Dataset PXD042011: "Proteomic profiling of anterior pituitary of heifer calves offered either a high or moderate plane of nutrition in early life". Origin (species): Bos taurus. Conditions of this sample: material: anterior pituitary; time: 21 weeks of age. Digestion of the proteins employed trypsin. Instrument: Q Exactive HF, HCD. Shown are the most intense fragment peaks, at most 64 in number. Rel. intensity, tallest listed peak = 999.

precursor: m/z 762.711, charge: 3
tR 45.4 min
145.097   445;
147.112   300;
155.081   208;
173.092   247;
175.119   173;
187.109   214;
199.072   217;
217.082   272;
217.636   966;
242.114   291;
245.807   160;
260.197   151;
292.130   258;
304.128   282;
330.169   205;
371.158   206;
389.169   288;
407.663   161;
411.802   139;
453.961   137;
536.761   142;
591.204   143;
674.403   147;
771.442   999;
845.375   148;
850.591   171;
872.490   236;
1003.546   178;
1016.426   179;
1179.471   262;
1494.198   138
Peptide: ATSEIYQNQTFMTPGSNLRK
Estimated confidence: 90%
Could also be: n/a
Modified residues: none
Monoisotopic mass: 2285.1110 Da
Intensity explained: 56%
Measured neutral mass: 2285.111 Da
Fragment annotation: 145.097 is a2, 147.112 is y1, 155.081 is b2-H2O, 173.092 is b2, 199.072 is int(SE-H2O), 217.082 is int(SE), 242.114 is b3-H2O, 292.130 is int(YQ), 330.169 is int(SEI), 371.158 is b4-H2O, 389.169 is b4, 674.403 is y6, 771.442 is y7, 872.490 is y8, 1003.546 is y9